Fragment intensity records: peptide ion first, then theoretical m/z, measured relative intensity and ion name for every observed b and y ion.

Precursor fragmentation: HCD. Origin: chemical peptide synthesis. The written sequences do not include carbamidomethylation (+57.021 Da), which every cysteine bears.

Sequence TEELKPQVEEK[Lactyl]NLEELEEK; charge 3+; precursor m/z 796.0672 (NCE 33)
147.113   72 y1
203.103   100 y3++
231.098   77 b2
276.155   31 y2
360.140   45 b3
445.229   9 y7++
473.224   18 b4
518.282   32 y4
647.325   28 y5
776.367   52 y6
826.430   15 b7
889.451   40 y7
893.441   12 y14++
925.499   15 b8
957.489   11 y15++
1003.494   65 y8
1014.031   9 y16++
1054.542   9 b9
1078.552   13 y17++
1183.584   16 b10
1203.610   23 y9
1332.653   24 y10
1461.696   11 y11
1785.875   15 y14

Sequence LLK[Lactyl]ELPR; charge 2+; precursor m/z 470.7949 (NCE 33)
175.119   13 y1
227.175   7 b2
272.172   19 y2
357.711   13 y5++
385.256   21 y3
414.253   8 y6++
427.292   5 b3
514.298   54 y4
556.334   2 b4
714.414   100 y5
827.499   30 y6

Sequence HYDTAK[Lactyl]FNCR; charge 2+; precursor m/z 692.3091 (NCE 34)
175.119   100 y1
301.130   73 b2
416.156   24 b3

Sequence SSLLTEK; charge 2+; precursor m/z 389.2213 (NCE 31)
147.113   35 y1
175.071   57 b2
245.647   2 y4++
276.155   24 y2
288.155   10 b3
302.189   9 y5++
345.705   1 y6++
377.203   72 y3
401.239   1 b4
490.287   98 y4
502.287   1 b5
603.371   100 y5
631.330   1 b6
690.403   33 y6

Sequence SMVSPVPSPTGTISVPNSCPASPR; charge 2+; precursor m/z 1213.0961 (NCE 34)
175.119   19 y1
219.080   17 b2
272.172   11 y2
405.180   11 b4
527.294   11 y5
912.949   20 y18++
985.452   100 y9
1084.520   14 y10
1171.552   36 y11
1284.636   12 y12
1640.806   21 y16
1824.891   45 y18

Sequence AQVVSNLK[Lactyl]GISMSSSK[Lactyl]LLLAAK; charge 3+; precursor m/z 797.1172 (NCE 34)
147.113   32 y1
200.103   100 b2
218.150   25 y2
289.187   54 y3
299.171   57 b3
398.240   18 b4
402.271   39 y4
485.272   10 b5
515.355   28 y5
599.315   4 b6
628.439   25 y6
712.399   25 b7
828.555   15 y7
912.515   11 b8
915.587   22 y8
969.536   19 b9
1002.619   41 y9
1082.620   9 b10
1089.651   72 y10
1220.692   27 y11
1307.724   58 y12
1477.829   29 y14
1677.946   4 y15

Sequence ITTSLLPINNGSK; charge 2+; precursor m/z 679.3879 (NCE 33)
147.113   10 y1
215.139   10 b2
234.145   1 y2
291.166   1 y3
316.187   1 b3
365.198   3 y7++
403.219   7 b4
405.209   6 y4
421.740   1 y8++
516.303   6 b5
519.252   14 y5
629.387   1 b6
632.336   3 y6
729.389   100 y7
842.473   32 y8
955.557   8 y9
1042.589   10 y10
1143.637   11 y11
1244.684   3 y12

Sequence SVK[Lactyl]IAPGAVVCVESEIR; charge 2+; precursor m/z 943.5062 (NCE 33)
175.119   19 y1
187.108   7 b2
288.203   14 y2
387.224   100 b3
417.246   2 y3
500.308   17 b4
504.278   11 y4
571.345   5 b5
633.320   5 y5
732.389   5 y6
1218.615   6 y11

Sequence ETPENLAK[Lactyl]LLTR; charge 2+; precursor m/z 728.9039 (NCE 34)
175.119   28 y1
231.098   7 b2
276.167   18 y2
328.150   2 b3
389.251   18 y3
502.335   22 y4
613.859   39 y10++
702.451   46 y5
773.488   100 y6
886.572   35 y7
1000.615   78 y8
1129.658   32 y9
1226.710   52 y10

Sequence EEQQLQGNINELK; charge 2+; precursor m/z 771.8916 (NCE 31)
147.113   38 y1
259.092   17 b2
260.197   38 y2
387.151   22 b3
389.239   12 y3
394.219   1 y7++
458.248   5 y8++
503.282   43 y4
514.790   3 y9++
515.210   23 b4
578.820   1 y10++
616.366   12 y5
628.294   13 b5
642.849   3 y11++
707.370   3 y12++
730.409   16 y6
756.352   5 b6
787.431   100 y7
813.374   2 b7
915.489   56 y8
1028.573   69 y9
1040.501   1 b9
1156.632   13 y10
1283.586   1 b11
1284.691   1 y11

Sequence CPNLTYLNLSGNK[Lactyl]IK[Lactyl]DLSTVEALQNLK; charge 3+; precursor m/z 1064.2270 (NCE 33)
147.113   19 y1
260.197   12 y2
374.240   43 y3
502.298   48 y4
615.382   38 y5
686.420   50 y6
815.462   81 y7
830.922   1 b14++
914.531   37 y8
1015.578   53 y9
1051.571   1 y18++
1102.610   100 y10
1215.694   32 y11
1233.593   13 b11
1330.721   57 y12
1530.837   58 y13
1643.921   17 y14

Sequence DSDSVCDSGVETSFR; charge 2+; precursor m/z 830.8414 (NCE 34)
175.119   12 y1
203.066   22 b2
318.093   10 b3
405.125   16 b4
409.219   8 y3
510.267   15 y4
639.310   19 y5
738.378   6 y6
795.400   22 y7
882.432   43 y8
997.458   30 y9
1157.489   100 y10
1256.558   15 y11
1343.590   7 y12

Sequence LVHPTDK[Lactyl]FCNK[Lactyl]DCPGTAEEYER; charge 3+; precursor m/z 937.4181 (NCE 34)
175.119   39 y1
304.162   10 y2
350.219   28 b3
467.225   12 y3
526.238   18 y9++
548.319   5 b5
596.267   13 y4
725.310   17 y5
796.347   29 y6
863.462   13 b7
880.393   7 b13++
897.395   13 y7
954.416   27 y8
1010.531   17 b8
1051.469   100 y9